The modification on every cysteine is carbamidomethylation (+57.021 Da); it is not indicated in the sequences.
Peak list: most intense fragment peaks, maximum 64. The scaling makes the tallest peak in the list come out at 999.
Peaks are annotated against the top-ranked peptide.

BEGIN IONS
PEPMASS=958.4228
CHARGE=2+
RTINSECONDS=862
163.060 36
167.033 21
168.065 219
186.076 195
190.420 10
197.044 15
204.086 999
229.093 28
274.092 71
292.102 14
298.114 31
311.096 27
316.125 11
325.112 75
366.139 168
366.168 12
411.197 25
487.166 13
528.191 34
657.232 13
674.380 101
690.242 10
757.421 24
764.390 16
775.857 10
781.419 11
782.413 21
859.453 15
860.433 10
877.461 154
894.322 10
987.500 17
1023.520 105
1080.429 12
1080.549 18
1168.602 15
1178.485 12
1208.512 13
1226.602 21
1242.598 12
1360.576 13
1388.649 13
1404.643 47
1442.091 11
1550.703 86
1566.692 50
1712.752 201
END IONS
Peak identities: none made
Call: unassigned

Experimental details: For digestion, trypsin was used. Precursors were fragmented using HCD.